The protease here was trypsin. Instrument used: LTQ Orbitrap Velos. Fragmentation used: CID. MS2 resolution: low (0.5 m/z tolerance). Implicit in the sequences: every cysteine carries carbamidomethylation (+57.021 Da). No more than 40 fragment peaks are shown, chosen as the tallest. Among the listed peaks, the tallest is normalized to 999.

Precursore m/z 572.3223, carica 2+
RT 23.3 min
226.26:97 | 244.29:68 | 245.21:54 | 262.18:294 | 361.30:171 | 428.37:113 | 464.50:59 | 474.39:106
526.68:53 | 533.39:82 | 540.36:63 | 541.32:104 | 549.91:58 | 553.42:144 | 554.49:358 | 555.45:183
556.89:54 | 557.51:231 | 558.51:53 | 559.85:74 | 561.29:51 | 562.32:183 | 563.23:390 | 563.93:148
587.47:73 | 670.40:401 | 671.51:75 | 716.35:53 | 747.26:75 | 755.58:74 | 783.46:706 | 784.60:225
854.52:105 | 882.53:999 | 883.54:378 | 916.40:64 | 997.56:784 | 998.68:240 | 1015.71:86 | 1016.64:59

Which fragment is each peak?
ion	m/z
y2	262.18
y3	361.30
y4	474.39
y5	587.47
y6	716.35
y8	916.40
b4	428.37
b6	670.40
b7	783.46
b8	882.53
b9	997.56
y2-H2O	244.29
b5-NH3	540.36
a7	755.58
a8	854.52
precursor-H2O^2	563.23
b6 iso1	671.51
b7 iso1	784.60
b8 iso1	883.54
b9 iso1	998.68

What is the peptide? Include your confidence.
1. ARAEEILVDK (0.99)